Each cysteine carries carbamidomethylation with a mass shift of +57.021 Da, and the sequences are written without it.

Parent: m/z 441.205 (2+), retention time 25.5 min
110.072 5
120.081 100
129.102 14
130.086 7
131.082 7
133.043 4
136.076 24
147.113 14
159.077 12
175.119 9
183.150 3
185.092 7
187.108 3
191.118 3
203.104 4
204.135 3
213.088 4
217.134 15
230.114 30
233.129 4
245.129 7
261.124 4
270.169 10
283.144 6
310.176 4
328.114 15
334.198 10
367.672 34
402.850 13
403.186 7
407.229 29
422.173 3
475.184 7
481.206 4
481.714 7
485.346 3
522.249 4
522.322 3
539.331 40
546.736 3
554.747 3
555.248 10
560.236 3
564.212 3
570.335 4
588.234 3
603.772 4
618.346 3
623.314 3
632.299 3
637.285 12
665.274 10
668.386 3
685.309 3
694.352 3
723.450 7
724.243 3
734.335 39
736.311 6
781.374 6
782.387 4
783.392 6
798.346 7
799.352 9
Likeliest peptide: FPDDPYK
Probability correct: 99%
Next best: -
PTMs: none; Elemental formula: C42H56N8O13; Matched intensity: 53%; Bond coverage: 5 of 6; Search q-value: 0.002; Protein match: Glutathione S-transferase omega-1 (Gsto1, O09131); Residues: 103-109; Taxon: Mus musculus; Order not shown by the fragments: none
Peak assignments:
- 120.081: immonium F
- 129.102: y1-H2O
- 130.086: y1-NH3
- 136.076: immonium Y
- 147.113: y1
- 185.092: int. PD-CO
- 213.088: int. PD
- 217.134: a2
- 233.129: int. PY-CO
- 245.129: b2
- 261.124: int. PY
- 310.176: y2
- 328.114: int. PDD
- 367.672: y6^2
- 407.229: y3
- 475.184: b4
- 588.234: int. PDDPY
- 637.285: y5
- 734.335: y6

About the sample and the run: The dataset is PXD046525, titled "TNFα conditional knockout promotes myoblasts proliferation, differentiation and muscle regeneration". The material is from Mus musculus. Conditions of this sample: material: primary myoblasts; genotype: floxed control (Tnf flox); time: 2 days differentiation; extract: cytoplasmic protein fraction. Proteins were subjected to digestion with trypsin. The spectra come from Orbitrap Exploris 480, and fragmentation was by HCD.